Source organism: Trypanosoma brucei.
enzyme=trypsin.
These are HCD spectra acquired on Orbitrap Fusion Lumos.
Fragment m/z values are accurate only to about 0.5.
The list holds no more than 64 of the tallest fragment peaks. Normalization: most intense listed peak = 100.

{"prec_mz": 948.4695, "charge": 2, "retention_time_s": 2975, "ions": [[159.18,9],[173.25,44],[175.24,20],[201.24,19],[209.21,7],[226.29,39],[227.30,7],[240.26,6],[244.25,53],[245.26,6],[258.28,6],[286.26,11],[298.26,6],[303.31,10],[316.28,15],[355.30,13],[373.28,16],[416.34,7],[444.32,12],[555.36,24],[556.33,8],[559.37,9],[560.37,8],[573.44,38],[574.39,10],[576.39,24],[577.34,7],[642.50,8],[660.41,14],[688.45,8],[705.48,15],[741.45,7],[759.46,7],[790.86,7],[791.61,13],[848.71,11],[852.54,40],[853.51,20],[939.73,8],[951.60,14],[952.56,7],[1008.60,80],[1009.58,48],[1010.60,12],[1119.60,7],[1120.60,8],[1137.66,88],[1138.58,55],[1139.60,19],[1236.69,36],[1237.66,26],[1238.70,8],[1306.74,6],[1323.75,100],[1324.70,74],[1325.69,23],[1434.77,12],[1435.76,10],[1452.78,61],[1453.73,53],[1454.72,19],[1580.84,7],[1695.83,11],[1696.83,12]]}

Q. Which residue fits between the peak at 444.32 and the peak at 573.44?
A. The separation is 129.12, consistent with glutamate (E) at residue mass 129.04.

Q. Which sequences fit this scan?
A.
1. TVDKESVEGVFEC(+57.02)IQR	near certain

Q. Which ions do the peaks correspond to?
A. 173.25 a_2, 175.24 y_1, 201.24 b_2, 286.26 y_2-NH3, 298.26 b_3-H2O, 303.31 y_2, 316.28 b_3, 444.32 b_4, 555.36 b_5-H2O, 559.37 y_4-NH3, 573.44 b_5, 574.39 b_5 isotope, 576.39 y_4, 577.34 y_4 isotope, 642.50 b_6-H2O, 660.41 b_6, 688.45 y_5-NH3, 705.48 y_5, 741.45 b_7-H2O, 759.46 b_7, 790.86 y_13(2+), 848.71 y_14(2+), 852.54 y_6, 853.51 y_6 isotope, 939.73 precursor-H2O(2+), 951.60 y_7, 952.56 y_7 isotope, 1008.60 y_8, 1009.58 y_8 isotope, 1119.60 y_9-H2O, 1120.60 y_9-NH3, 1137.66 y_9, 1138.58 y_9 isotope, 1236.69 y_10, 1237.66 y_10 isotope, 1306.74 y_11-NH3, 1323.75 y_11, 1324.70 y_11 isotope, 1434.77 y_12-H2O, 1452.78 y_12, 1453.73 y_12 isotope, 1580.84 y_13, 1695.83 y_14, 1696.83 y_14 isotope

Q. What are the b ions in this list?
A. b2, b3, b4, b5, b6 and b7.

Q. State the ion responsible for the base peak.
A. It is y_11 at m/z 1323.75: the last 11 residues (SVEGVFECIQR), charge 1+.

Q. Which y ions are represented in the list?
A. y1, y2, y4, y5, y6, y7, y8, y9, y10, y11, y12, y13 and y14.